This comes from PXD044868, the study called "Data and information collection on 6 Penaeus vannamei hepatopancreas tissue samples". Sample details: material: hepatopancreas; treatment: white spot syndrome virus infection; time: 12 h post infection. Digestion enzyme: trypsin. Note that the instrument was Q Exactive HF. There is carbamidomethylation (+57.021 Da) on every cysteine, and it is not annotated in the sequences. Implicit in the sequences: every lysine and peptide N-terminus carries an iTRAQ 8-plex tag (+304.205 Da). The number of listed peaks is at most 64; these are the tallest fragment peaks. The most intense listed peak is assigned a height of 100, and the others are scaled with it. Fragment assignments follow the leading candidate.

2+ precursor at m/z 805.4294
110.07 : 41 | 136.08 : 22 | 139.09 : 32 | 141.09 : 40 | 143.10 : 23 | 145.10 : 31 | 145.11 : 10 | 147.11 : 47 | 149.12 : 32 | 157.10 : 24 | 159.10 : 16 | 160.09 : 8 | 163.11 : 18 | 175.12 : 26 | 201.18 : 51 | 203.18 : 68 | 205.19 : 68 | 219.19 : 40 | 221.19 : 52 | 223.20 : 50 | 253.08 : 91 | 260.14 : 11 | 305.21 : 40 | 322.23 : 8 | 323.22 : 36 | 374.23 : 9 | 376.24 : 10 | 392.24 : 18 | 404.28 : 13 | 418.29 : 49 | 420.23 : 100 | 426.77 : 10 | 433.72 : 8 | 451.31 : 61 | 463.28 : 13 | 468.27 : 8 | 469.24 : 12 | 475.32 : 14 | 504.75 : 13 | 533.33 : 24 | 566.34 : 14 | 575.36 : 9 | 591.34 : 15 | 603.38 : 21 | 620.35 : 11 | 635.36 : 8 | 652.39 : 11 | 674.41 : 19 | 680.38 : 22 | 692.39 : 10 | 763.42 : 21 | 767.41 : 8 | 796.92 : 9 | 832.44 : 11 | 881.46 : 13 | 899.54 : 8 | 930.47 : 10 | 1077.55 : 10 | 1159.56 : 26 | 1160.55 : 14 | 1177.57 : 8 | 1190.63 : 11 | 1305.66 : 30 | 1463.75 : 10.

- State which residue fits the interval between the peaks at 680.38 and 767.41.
  Peak-to-peak difference 87.03; matches serine (S), residue mass 87.03.

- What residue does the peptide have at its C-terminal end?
  Lysine, symbol K.

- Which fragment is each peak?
  451.31: y1 | 566.34: y2 | 930.47: y5 | 1077.55: y6 | 1190.63: y7 | 420.23: b1 | 533.33: b2 | 680.38: b3 | 767.41: b4 | 881.46: b5 | 1159.56: b7 | 392.24: a1 | 652.39: a3 | 796.92: precursor-NH3^2 | 136.08: Imm-Y

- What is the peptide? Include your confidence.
  DLFSNYDK - 90%

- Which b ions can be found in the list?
  b1, b2, b3, b4, b5 and b7.